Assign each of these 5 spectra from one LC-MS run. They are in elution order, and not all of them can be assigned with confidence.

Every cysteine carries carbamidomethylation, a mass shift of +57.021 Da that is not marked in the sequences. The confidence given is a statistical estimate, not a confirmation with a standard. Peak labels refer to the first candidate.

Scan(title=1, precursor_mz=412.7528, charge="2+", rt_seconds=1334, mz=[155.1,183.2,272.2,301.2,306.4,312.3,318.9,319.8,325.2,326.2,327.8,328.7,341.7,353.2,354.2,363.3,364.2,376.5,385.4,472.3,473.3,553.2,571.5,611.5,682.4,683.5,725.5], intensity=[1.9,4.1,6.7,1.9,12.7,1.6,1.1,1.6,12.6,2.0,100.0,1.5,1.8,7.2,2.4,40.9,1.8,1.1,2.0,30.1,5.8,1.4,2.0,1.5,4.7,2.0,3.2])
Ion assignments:
y3-H2O: 325.2
y2: 272.2
b4: 385.4
Candidates:
* IITGPAPR, probability 60%

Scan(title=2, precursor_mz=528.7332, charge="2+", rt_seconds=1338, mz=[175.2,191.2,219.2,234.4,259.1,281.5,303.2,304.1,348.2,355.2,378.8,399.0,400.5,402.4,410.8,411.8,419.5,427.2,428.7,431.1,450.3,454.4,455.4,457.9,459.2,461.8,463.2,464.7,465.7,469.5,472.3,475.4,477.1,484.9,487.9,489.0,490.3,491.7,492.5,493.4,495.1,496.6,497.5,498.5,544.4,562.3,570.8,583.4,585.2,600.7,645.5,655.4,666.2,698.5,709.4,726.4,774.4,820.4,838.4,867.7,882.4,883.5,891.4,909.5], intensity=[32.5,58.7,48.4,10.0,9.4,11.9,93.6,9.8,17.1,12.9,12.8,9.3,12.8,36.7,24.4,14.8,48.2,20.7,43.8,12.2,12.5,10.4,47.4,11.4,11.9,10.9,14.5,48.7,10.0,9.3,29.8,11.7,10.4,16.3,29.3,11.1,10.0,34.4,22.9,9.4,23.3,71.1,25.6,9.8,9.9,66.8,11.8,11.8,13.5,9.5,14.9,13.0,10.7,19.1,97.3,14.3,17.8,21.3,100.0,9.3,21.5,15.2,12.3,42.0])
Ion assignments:
y6: 838.4
y5: 709.4
y2: 303.2
y4: 562.3
a2: 191.2
b2: 219.2
y7++: 455.4
y7: 909.5
y3: 402.4
y1: 175.2
b7: 882.4
b3: 348.2
b7 iso1: 883.5
b5: 655.4
y5++: 355.2
y7-H2O: 891.4
Candidates:
* FAEM(ox)CVQR, probability 98%
Molecular formula: C43H69N13O14S2; Source protein: Phycobilisome rod-core linker polypeptide (cpcG, A0A5M3T8G2)

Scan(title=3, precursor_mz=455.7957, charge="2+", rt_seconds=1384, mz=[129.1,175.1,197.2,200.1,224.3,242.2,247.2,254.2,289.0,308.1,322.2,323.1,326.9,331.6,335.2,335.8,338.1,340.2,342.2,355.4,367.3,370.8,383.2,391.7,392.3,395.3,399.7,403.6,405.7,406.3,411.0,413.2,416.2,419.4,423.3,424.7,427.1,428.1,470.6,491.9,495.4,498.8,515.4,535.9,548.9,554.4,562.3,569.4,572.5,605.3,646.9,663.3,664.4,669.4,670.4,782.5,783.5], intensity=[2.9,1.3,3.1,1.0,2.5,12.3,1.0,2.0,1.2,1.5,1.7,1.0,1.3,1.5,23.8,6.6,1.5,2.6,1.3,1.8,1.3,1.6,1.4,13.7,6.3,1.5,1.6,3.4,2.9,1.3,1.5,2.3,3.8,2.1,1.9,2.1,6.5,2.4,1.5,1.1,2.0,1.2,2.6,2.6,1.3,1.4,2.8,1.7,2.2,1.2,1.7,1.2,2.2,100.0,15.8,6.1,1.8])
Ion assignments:
y6: 669.4
y6++: 335.2
y6 iso1: 670.4
y7++: 391.7
b2: 242.2
y7: 782.5
y3: 416.2
y4: 515.4
b2-H2O: 224.3
y5: 572.5
y7 iso1: 783.5
Candidates:
* KIPGVIQR, probability 95%
Molecular formula: C41H75N13O10; Source protein: LamG-like jellyroll fold domain-containing protein (NIES46_08770, A0A5M3T086)

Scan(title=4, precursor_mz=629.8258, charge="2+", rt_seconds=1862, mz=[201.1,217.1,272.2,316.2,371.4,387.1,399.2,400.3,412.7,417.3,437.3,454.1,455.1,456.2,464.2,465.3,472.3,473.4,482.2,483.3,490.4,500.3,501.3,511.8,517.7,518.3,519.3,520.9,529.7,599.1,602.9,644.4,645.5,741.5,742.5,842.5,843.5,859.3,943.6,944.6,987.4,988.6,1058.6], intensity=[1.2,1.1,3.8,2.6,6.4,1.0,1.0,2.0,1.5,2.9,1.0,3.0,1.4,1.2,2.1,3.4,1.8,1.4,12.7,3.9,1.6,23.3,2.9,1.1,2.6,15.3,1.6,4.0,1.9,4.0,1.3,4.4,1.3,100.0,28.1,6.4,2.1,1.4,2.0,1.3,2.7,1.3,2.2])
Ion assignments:
y6: 741.5
y6 iso1: 742.5
b5-H2O: 500.3
b5: 518.3
y6++: 371.4
y7: 842.5
y5: 644.4
y9-H2O++: 520.9
y2: 272.2
b5-H2O iso1: 501.3
b4: 417.3
b9: 987.4
b3: 316.2
y9: 1058.6
y7 iso1: 843.5
y8: 943.6
y3: 400.3
b5 iso1: 519.3
b9 iso1: 988.6
y8 iso1: 944.6
y5 iso1: 645.5
Candidates:
* SLDTTPPFQPR, probability 98%
Molecular formula: C56H87N15O18; Source protein: Bifunctional pilus assembly protein PilQ/type II secretion pathway protein D (pilQ, A0A5M3T0T7)

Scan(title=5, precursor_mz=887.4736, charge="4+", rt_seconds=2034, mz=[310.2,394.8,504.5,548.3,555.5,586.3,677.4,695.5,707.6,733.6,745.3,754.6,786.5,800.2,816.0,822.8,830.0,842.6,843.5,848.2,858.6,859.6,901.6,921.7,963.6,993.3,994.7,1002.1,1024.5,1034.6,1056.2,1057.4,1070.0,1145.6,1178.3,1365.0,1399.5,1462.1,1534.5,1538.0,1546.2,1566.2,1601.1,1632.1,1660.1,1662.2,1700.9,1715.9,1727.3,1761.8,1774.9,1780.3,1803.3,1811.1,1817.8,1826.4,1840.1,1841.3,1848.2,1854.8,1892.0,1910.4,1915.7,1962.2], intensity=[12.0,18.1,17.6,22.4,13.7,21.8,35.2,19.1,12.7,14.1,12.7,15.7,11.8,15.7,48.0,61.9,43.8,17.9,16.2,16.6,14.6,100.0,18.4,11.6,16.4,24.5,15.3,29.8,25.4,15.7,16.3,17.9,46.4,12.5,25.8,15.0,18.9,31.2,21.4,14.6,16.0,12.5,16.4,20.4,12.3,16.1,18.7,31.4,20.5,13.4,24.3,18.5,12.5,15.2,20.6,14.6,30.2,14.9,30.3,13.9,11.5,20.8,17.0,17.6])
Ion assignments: none made
Candidates: no confident match

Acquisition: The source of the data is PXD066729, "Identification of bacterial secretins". The sample: organism: Limnospira platensis (Arthrospira platensis); material: cell envelope. Protein digestion was performed with trypsin. Instrument: LTQ Orbitrap Elite; fragmentation: CID. Expect fragment mass errors of up to 0.5 m/z.